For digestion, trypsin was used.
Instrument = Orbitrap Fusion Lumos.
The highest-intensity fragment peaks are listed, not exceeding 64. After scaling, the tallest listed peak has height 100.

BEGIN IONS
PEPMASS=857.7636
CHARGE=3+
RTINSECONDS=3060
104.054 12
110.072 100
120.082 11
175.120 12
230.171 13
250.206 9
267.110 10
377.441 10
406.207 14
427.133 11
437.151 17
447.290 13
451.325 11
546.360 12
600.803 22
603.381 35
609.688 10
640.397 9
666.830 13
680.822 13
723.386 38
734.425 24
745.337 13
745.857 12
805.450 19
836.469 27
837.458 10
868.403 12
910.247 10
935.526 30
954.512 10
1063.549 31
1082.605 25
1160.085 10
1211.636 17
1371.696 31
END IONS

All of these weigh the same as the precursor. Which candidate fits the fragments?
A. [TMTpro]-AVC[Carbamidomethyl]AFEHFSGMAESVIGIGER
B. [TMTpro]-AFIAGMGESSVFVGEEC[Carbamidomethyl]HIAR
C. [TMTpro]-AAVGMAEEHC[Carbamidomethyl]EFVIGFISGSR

Answer C: [TMTpro]-AAVGMAEEHC[Carbamidomethyl]EFVIGFISGSR.

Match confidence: very high, 99%
Ion assignments:
y1	175.120
y4	406.207
y7	723.386
y8	836.469
y9	935.526
y10	1082.605
y11	1211.636
y12	1371.696
b2	447.290
b3	546.360
b4	603.381
b5	734.425
b6	805.450
b8	1063.549
b9(2+)	600.803
b10(2+)	680.822
b11(2+)	745.337
b13(2+)	868.403
y13-H2O(2+)	745.857
EH internal	267.110
C[Carbamidomethyl]EF internal	437.151
immonium M	104.054
immonium H	110.072
immonium F	120.082